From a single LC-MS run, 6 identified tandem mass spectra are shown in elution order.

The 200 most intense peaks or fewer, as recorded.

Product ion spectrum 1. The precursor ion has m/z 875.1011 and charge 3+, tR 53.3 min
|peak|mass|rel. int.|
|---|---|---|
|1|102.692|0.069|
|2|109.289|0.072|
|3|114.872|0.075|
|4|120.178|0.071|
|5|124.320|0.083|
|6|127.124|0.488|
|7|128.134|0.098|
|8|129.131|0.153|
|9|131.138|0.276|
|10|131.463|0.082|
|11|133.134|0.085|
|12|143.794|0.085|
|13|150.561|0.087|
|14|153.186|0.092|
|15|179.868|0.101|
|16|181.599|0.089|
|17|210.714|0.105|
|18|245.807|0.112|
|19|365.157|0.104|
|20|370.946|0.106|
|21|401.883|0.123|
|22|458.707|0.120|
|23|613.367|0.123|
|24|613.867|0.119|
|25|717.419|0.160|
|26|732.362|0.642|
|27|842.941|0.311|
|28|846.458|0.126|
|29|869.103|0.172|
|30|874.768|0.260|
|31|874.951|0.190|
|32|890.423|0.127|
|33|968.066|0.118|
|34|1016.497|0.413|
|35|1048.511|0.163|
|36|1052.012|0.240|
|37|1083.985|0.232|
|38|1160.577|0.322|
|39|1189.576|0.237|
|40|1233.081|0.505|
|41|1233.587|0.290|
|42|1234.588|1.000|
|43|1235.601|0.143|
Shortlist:
1. VK[TMT6plex]MEEQADQMRQQAEAFQAR - 90%
Error: -1.2 ppm | Bond coverage: 8 of 19 | Organism: Felis catus
Peaks accounted for: 127.124 is tag reporter, 128.134 is tag reporter, 129.131 is tag reporter, 131.138 is tag reporter, 717.419 is b4, 732.362 is y12^2+, 846.458 is b5, 869.103 is p-H2O^3+, 1016.497 is b15^2+, 1048.511 is y9, 1052.012 is b16^2+, 1083.985 is y18^2+, 1160.577 is b8, 1189.576 is b18^2+

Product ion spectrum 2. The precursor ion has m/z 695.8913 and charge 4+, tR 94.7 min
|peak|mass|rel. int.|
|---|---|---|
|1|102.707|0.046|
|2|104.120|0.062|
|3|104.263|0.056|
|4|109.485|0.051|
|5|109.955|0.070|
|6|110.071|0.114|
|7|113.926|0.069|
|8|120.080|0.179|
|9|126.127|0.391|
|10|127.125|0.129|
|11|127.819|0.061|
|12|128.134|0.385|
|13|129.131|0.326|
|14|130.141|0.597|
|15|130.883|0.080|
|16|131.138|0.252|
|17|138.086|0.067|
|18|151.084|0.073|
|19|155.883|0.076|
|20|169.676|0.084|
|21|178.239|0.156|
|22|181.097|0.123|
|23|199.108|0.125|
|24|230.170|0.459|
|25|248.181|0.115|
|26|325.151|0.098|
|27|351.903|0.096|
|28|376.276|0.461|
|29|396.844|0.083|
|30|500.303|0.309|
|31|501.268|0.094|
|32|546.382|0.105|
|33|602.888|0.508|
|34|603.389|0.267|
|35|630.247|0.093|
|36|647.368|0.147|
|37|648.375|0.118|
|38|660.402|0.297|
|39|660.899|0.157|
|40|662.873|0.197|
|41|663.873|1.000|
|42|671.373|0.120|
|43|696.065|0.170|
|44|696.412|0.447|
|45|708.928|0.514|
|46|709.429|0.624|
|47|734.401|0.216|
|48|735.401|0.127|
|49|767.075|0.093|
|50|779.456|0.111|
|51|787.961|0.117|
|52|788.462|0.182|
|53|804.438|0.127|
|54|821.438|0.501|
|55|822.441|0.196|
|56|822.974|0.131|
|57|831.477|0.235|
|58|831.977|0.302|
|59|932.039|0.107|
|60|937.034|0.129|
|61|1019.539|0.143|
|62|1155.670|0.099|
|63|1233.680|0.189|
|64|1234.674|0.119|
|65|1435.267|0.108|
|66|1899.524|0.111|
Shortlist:
1. [TMT6plex]-GNVFSSPTVSGTPN[Deamidated]K[TMT6plex]ETAGLK[TMT6plex] as its M+1 isotope - 90%
Bond coverage: 12 of 20 | Organism: Felis catus
Peaks accounted for: 120.080 is immonium F, 126.127 is tag reporter, 127.125 is tag reporter, 128.134 is tag reporter, 129.131 is tag reporter, 130.141 is tag reporter, 131.138 is tag reporter, 181.097 is int. PT-H2O, 199.108 is int. PT, 230.170 is intact tag, 376.276 is y1, 500.303 is b3, 546.382 is y3, 602.888 is y7^2+, 603.389 is y7^2+ M+1, 647.368 is b4, 648.375 is b4 M+1, 660.402 is y8^2+, 660.899 is y8^2+ M+1, 708.928 is y9^2+, 709.429 is y9^2+ M+1, 734.401 is b5, 735.401 is b5 M+1, 779.456 is y11-NH3^2+, 787.961 is y11^2+, 788.462 is y11^2+ M+1, 821.438 is b6, 822.441 is b6 M+1, 831.477 is y12^2+, 831.977 is y12^2+ M+1, 1019.539 is b8

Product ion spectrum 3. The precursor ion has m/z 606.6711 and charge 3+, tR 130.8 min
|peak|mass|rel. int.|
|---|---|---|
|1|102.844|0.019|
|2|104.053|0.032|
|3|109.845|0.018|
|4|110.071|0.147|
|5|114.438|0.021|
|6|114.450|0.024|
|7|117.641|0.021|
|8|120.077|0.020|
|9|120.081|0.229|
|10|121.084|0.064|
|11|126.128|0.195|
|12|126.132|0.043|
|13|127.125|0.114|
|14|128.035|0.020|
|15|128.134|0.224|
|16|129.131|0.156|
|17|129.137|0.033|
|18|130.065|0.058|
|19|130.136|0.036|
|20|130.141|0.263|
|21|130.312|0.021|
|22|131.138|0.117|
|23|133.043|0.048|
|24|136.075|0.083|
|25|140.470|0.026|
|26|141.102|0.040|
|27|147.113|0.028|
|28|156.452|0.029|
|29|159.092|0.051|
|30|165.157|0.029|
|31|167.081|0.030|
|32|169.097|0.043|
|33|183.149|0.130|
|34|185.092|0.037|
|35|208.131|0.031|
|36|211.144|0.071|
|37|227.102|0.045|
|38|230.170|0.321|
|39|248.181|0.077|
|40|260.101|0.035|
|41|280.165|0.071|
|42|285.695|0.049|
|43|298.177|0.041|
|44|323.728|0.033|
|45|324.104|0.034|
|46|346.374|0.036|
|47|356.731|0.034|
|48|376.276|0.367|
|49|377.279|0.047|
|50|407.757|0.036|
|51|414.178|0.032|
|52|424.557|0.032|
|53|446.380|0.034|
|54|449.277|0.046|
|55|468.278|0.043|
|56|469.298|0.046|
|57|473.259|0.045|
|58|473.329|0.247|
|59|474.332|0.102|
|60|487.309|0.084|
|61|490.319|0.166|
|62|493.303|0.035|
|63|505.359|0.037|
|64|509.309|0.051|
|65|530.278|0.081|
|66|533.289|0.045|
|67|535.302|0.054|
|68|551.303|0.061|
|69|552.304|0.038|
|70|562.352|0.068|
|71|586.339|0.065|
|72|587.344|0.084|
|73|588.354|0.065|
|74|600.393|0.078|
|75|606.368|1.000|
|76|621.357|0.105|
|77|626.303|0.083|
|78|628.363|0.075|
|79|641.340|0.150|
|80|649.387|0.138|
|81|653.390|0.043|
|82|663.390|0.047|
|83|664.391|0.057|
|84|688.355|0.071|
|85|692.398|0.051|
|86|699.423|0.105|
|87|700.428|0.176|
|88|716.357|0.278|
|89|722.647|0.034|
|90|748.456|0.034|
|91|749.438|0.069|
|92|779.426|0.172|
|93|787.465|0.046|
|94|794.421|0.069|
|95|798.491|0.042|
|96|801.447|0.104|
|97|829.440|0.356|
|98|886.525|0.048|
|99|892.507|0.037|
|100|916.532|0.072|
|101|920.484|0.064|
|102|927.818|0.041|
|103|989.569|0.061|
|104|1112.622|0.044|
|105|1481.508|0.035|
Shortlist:
1. [TMT6plex]-QN[Deamidated]GWLPISAMNK[TMT6plex] - 95%
2. [TMT6plex]-Q[Deamidated]NGWLPISAMNK[TMT6plex] - 5%
Error: +0.2 ppm | Bond coverage: 10 of 11 | Organism: Felis catus
Peaks accounted for under the best match: 104.053 is immonium M, 126.128 is tag reporter, 126.132 is tag reporter, 127.125 is tag reporter, 128.134 is tag reporter, 129.131 is tag reporter, 129.137 is tag reporter, 130.136 is tag reporter, 130.141 is tag reporter, 131.138 is tag reporter, 159.092 is immonium W, 230.170 is intact tag, 280.165 is int. PIS-H2O, 298.177 is int. PIS, 376.276 is y1, 377.279 is y1 M+1, 473.259 is b2, 490.319 is y2, 530.278 is b3, 621.357 is y3, 692.398 is y4, 716.357 is b4, 779.426 is y5, 801.447 is a5, 829.440 is b5, 892.507 is y6, 989.569 is y7

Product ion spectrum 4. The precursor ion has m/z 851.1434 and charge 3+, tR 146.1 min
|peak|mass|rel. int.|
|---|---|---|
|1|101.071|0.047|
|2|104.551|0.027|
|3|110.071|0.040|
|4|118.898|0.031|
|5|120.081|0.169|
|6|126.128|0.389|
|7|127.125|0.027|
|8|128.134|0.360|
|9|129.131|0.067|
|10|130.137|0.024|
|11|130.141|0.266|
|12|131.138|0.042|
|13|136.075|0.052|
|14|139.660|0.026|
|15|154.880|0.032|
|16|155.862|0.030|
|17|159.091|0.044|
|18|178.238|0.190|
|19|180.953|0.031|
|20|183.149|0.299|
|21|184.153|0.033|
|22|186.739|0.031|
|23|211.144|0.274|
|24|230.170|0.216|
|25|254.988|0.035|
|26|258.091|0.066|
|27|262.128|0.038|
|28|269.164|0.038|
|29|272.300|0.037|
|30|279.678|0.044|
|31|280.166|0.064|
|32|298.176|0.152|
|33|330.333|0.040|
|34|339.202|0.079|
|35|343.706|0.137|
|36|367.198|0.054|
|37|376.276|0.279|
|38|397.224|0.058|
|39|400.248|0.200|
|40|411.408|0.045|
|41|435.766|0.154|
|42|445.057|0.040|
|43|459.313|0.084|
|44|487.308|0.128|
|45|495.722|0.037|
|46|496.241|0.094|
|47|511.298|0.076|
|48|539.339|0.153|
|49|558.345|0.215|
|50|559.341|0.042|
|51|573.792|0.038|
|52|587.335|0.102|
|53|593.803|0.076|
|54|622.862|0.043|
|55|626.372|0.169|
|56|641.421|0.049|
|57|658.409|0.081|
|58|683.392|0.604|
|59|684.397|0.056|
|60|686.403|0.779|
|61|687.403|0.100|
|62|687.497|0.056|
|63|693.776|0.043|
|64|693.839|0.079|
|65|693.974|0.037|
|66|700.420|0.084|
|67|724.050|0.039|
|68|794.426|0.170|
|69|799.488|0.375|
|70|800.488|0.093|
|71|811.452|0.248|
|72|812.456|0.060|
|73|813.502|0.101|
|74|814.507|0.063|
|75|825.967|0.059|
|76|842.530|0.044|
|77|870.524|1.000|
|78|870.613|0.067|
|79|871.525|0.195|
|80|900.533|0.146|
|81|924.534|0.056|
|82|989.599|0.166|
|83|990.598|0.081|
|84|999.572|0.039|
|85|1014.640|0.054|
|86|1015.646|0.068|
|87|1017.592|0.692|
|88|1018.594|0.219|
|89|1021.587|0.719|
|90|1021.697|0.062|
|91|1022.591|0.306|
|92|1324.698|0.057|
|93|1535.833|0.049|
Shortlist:
1. [TMT6plex]-SGLAQLAFPLSSEPIQGSYK[TMT6plex] - 99%
Error: -0.6 ppm | Bond coverage: 14 of 19 | Organism: Felis catus
Peaks accounted for: 101.071 is immonium Q, 120.081 is immonium F, 126.128 is tag reporter, 127.125 is tag reporter, 128.134 is tag reporter, 129.131 is tag reporter, 130.137 is tag reporter, 130.141 is tag reporter, 131.138 is tag reporter, 136.075 is immonium Y, 183.149 is int. PL-CO, 184.153 is int. PL-CO M+1, 211.144 is int. PL, 230.170 is intact tag, 280.166 is int. PLS-H2O, 298.176 is int. PLS, 339.202 is int. PIQ, 376.276 is y1, 397.224 is y5-H2O^2+, 459.313 is a3, 487.308 is b3, 511.298 is y7^2+, 539.339 is y2, 558.345 is b4, 626.372 is y3, 658.409 is a5, 683.392 is y4, 684.397 is y4 M+1, 686.403 is b5, 687.403 is b5 M+1, 794.426 is y5-NH3, 799.488 is b6, 800.488 is b6 M+1, 811.452 is y5, 812.456 is y5 M+1, 842.530 is a7, 870.524 is b7, 871.525 is b7 M+1, 924.534 is y6, 989.599 is a8, 990.598 is a8 M+1, 1017.592 is b8, 1018.594 is b8 M+1, 1021.587 is y7, 1022.591 is y7 M+1, 1324.698 is y10

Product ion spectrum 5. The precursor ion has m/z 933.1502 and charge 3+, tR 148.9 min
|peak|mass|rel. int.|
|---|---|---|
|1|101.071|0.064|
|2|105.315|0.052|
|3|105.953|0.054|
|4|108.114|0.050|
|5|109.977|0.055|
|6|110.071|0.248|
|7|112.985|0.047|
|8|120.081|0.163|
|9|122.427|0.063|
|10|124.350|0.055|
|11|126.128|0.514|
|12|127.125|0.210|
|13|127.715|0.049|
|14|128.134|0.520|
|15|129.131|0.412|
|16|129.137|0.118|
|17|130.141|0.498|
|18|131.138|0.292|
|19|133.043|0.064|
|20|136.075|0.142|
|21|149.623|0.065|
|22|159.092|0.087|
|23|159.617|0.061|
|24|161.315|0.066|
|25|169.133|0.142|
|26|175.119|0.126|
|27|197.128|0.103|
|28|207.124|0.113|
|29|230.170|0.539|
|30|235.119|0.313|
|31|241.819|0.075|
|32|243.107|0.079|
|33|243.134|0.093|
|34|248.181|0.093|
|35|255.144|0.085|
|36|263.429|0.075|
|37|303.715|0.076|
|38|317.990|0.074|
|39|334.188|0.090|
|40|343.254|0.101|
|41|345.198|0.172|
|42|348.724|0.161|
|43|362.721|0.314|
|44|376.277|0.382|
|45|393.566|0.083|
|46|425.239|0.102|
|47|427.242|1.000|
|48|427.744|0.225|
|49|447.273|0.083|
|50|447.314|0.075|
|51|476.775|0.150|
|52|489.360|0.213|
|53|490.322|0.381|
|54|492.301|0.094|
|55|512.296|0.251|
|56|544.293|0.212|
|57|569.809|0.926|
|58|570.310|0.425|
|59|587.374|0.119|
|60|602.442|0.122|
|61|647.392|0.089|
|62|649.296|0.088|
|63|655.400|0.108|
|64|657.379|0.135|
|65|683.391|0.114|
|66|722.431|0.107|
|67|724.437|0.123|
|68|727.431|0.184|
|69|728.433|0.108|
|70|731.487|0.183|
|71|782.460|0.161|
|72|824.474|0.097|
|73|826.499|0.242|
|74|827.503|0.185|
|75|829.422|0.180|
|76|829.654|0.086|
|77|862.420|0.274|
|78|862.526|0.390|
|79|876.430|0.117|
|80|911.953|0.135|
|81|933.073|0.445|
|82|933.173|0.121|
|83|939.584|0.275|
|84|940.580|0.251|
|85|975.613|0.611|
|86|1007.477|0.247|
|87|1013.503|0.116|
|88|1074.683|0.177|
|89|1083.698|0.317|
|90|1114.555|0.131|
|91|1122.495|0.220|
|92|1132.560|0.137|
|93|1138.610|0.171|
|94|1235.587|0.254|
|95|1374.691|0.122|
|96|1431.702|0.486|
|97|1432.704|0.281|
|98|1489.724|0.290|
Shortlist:
1. [TMT6plex]-LFPHEVADVQPVLDMFTNQNPR as its M+1 isotope - 99%
Bond coverage: 14 of 21 | Organism: Felis catus
Peaks accounted for: 101.071 is immonium Q, 110.071 is immonium H, 120.081 is immonium F, 126.128 is tag reporter, 127.125 is tag reporter, 128.134 is tag reporter, 129.131 is tag reporter, 129.137 is tag reporter, 130.141 is tag reporter, 131.138 is tag reporter, 175.119 is y1, 230.170 is intact tag, 255.144 is y2-NH3, 343.254 is b1, 362.721 is b4^2+, 425.239 is int. PVLD, 427.242 is b5^2+, 427.744 is b5^2+ M+1, 476.775 is b6^2+, 490.322 is b2, 512.296 is b7^2+, 569.809 is b8^2+, 570.310 is b8^2+ M+1, 587.374 is b3, 649.296 is int. PHEVAD, 724.437 is b4, 876.430 is y7, 1007.477 is y8, 1122.495 is y9, 1138.610 is b8, 1235.587 is y10, 1431.702 is y12, 1432.704 is y12 M+1

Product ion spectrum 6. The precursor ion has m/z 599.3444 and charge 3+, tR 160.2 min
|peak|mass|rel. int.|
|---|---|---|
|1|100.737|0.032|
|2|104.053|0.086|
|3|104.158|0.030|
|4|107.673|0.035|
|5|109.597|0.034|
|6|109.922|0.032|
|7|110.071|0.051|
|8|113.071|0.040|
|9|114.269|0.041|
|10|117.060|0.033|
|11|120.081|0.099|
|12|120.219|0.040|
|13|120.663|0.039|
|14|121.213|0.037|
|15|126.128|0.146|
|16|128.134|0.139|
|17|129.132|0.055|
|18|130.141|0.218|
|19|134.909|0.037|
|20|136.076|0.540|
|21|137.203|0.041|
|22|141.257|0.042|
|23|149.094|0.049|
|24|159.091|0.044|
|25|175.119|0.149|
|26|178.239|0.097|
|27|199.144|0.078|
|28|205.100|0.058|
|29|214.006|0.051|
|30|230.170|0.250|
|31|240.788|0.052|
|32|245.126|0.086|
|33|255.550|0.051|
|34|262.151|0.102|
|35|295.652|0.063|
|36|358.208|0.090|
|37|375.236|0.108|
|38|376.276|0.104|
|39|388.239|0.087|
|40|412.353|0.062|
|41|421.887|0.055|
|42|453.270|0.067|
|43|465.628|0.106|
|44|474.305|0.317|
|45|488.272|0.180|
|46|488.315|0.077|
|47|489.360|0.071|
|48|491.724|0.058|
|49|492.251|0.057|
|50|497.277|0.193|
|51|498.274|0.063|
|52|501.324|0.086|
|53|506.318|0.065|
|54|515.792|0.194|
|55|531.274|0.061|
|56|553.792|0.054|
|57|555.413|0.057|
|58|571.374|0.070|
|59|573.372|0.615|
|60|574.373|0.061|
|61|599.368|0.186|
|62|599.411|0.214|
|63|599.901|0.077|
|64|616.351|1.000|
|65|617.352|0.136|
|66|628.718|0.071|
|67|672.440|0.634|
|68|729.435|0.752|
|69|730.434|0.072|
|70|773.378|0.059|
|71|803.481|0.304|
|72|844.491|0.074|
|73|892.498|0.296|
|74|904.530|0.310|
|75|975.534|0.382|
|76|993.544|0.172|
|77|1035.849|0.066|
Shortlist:
1. [TMT6plex]-SAIDLYTMVVVLSR - 99%
Error: -0.2 ppm | Bond coverage: 12 of 13 | Organism: Felis catus
Peaks accounted for: 104.053 is immonium M, 126.128 is tag reporter, 128.134 is tag reporter, 129.132 is tag reporter, 130.141 is tag reporter, 136.076 is immonium Y, 175.119 is y1, 199.144 is int. VV, 230.170 is intact tag, 245.126 is y2-NH3, 262.151 is y2, 358.208 is y3-NH3, 375.236 is y3, 388.239 is b2, 474.305 is y4, 501.324 is b3, 573.372 is y5, 574.373 is y5 M+1, 616.351 is b4, 617.352 is b4 M+1, 672.440 is y6, 729.435 is b5, 730.434 is b5 M+1, 803.481 is y7, 892.498 is b6, 904.530 is y8, 975.534 is b7-H2O, 993.544 is b7

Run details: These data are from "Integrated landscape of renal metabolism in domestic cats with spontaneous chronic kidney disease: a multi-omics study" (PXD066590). The sample is from Felis catus. The sample: material: kidney medulla. Cleaved with trypsin. Data were collected on Orbitrap Fusion Lumos.